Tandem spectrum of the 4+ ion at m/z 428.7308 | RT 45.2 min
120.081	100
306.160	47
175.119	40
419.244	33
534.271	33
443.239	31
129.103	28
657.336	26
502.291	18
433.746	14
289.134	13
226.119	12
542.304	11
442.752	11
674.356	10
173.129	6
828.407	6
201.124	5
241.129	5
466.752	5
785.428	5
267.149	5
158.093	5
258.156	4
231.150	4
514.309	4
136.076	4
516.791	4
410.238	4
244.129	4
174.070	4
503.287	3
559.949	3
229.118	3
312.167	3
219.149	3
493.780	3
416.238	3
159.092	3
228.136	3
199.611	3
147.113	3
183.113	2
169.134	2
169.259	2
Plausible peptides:
- TRANVDKVFFDLMR	0.99
Mods: none; Calculated mass: 1710.8876 Da; Matched intensity: 75%; Bond coverage: 10 of 13; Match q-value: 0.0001; Precursor neutral mass: 1710.894 Da
Peak annotations:
imm(F) 120.081
y2 306.160
y1 175.119
y3 419.244
y4 534.271
b4 443.239
b6 657.336
b8-H2O^2+ 433.746
y2-NH3 289.134
b5 542.304
b8^2+ 442.752
y6 828.407
DL-CO internal 201.124
b2-NH3 241.129
b7 785.428
y1-NH3 158.093
b2 258.156
a5 514.309
DK internal 244.129
DL internal 229.118
b3-NH3 312.167

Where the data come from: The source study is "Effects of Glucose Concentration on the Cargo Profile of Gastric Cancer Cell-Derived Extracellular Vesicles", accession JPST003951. Sample organism: Mus musculus. Enzymatic digestion was performed using trypsin. For these measurements the instrument was Q Exactive.